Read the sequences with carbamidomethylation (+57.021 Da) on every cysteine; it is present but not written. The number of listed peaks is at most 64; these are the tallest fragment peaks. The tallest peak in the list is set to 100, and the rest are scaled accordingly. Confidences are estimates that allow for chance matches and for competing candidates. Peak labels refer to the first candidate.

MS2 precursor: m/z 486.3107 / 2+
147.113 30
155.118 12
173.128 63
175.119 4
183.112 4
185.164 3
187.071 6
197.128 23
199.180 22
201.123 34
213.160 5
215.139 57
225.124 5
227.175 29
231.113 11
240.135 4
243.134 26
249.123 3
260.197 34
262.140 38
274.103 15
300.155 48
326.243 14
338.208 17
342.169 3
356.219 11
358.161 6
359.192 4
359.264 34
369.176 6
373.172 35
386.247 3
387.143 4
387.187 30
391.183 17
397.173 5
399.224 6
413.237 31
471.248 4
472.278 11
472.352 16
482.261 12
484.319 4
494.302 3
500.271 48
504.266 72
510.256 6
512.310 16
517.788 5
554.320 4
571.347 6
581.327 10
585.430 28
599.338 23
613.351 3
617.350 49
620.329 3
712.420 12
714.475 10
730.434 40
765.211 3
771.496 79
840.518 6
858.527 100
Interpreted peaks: 147.113 y1, 260.197 y2, 359.264 y3, 472.352 y4, 585.430 y5, 714.475 y6, 771.496 y7, 386.247 y7++, 858.527 y8, 201.123 b2, 387.187 b4, 500.271 b5, 613.351 b6, 712.420 b7, 840.518 y8-H2O, 183.112 b2-H2O, 240.135 b3-H2O, 369.176 b4-H2O, 482.261 b5-H2O, 173.128 a2, 359.192 a4, 472.278 a5, 185.164 int LV-CO, 187.071 int GE, 199.180 int LL-CO, 213.160 int LV, 227.175 int LL, 274.103 int SGE, 300.155 int GEL, 326.243 int LLV, 413.237 int GELL
Top hit: LSGELLVLK (confidence 85%); or ISGELLVLK (confidence 10%)
The I/L forms fit the peaks equally well.
Modifications: none | Precursor mass error: +0.6 ppm | Matched intensity: 58% | Bond coverage: 8 of 8 | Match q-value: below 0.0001
Further peaks fit a co-eluting peptide: EILLLEDK, 2+, precursor 486.78. Ions: 243.134 b2, 262.140 y2, 356.219 b3, 391.183 y3, 504.266 y4, 617.350 y5, 730.434 y6

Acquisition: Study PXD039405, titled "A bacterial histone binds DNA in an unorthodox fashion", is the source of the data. Experimental condition: organism: Bdellovibrio bacteriovorus; material: cells; extract: whole cell extract; method: Q Exactive, HCD, 120 min gradient. The proteins were cleaved with trypsin. How were the ions fragmented? By HCD.